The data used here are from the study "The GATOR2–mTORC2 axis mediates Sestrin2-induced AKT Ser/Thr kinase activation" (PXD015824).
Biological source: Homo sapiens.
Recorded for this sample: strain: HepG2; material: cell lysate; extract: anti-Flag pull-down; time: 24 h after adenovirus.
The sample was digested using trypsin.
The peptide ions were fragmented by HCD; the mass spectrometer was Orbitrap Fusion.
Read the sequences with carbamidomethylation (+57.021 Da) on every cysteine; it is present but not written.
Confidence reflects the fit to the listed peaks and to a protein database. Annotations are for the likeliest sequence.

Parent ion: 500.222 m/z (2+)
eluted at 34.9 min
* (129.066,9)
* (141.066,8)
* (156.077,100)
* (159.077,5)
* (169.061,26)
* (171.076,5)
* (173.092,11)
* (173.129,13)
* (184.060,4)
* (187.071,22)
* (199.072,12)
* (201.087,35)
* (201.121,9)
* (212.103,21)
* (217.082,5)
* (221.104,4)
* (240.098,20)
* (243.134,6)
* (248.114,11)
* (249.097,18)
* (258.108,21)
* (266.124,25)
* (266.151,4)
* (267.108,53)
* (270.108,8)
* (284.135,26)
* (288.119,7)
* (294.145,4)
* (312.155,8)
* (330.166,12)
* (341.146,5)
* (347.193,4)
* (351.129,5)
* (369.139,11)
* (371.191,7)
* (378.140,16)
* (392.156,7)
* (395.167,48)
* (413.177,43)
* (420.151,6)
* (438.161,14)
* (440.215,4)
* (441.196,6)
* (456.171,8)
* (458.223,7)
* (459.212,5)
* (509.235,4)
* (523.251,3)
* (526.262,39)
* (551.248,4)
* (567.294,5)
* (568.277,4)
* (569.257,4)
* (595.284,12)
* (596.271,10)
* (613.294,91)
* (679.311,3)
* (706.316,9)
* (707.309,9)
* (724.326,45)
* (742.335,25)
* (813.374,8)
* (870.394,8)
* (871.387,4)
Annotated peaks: 156.08 [y1], 613.29 [y5], 267.11 [y2-NH3], 395.17 [y3-H2O], 724.33 [y6-H2O], 413.18 [y3], 526.26 [y4], 201.09 [internal AE], 284.14 [y2], 169.06 [b2-H2O], 742.34 [y6], 266.12 [y2-H2O], 187.07 [b2], 258.11 [b3], 240.10 [b3-H2O], 173.13 [internal SL-CO], 595.28 [y5-H2O], 199.07 [internal ES-H2O], 330.17 [internal ESL], 369.14 [b4-H2O], 173.09 [internal AE-CO], 596.27 [y5-NH3], 129.07 [internal GA], 201.12 [internal SL], 870.39 [y8], 813.37 [y7], 270.11 [internal AES-H2O], 456.17 [b5-H2O], 312.16 [internal ESL-H2O], 458.22 [internal SLEQ], 288.12 [internal AES], 371.19 [internal LEQ], 243.13 [internal LE], 217.08 [internal ES], 159.08 [a2], 459.21 [internal ESLE], 509.24 [y4-NH3], 569.26 [b6-H2O]
Best match: EGAESLEQH
Confidence: 0.99
Could also be: n/a
Modifications: none
Monoisotopic mass: 998.4305 Da
Matched intensity: 81%
From protein: Sestrin-2 (SESN2, P58004)
Protein's organism: Homo sapiens
Observed mass: 998.429 Da
Stretches of unproven order: none